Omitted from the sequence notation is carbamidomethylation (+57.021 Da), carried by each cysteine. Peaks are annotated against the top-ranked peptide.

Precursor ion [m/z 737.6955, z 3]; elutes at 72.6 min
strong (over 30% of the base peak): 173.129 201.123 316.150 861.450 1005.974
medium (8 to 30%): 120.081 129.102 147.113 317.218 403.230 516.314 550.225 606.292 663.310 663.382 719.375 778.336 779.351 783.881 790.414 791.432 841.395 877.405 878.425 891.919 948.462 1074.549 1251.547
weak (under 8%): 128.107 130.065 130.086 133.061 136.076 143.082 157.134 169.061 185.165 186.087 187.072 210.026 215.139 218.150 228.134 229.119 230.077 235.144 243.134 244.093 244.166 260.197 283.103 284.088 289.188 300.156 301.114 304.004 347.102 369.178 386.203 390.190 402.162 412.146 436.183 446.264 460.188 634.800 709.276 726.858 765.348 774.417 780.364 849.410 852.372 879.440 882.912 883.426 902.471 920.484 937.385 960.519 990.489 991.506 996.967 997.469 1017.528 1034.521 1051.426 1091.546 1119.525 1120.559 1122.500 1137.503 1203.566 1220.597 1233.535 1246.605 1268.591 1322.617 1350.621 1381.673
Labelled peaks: 129.102 (y1-H2O), 130.086 (y1-NH3), 143.082 (AA internal), 147.113 (y1), 169.061 (EG-H2O internal), 173.129 (a2), 186.087 (NA internal), 187.072 (EG internal), 201.123 (b2), 215.139 (LT internal), 228.134 (GVA internal), 229.119 (LD internal), 230.077 (DN internal), 260.197 (y2), 300.156 (EGL internal), 301.114 (DNA internal), 316.150 (b3), 317.218 (y3), 347.102 (CEG internal), 402.162 (TDNA internal), 446.264 (y4), 460.188 (LCEG internal), 606.292 (y5), 634.800 (y13++), 719.375 (y6), 726.858 (y15++), 783.881 (y16++), 790.414 (y7), 841.395 (y17++), 861.450 (y8), 882.912 (y18-H2O++), 891.919 (y18++), 948.462 (y19++), 960.519 (y9), 996.967 (y20-H2O++), 997.469 (y20-NH3++), 1005.974 (y20++), 1137.503 (b11), 1233.535 (b13-H2O), 1251.547 (b13), 1268.591 (y13), 1322.617 (a14), 1350.621 (b14), 1381.673 (y14)
Sequence: SLDLTDNALGDGGVAALCEGLK, carrying a sodium ion in place of a proton (+21.982 Da) at an undetermined site (0.90)
Source protein: NACHT, LRR and PYD domains-containing protein 5 (NLRP5, P59047)
Organism: Homo sapiens
Measured neutral mass: 2210.065 Da

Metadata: The biological source of the sample is Homo sapiens. Single oocytes lysed in RapiGest, reduced with DTT, alkylated with iodoacetamide, digested with trypsin, desalted on StageTips; label-free LC-MS/MS on a Q Exactive HF. Experimental condition: material: oocyte (single cell); time: germinal vesicle stage; treatment: none (immature). Protein cleavage by trypsin. Acquisition details: instrument Q Exactive HF, fragmentation HCD.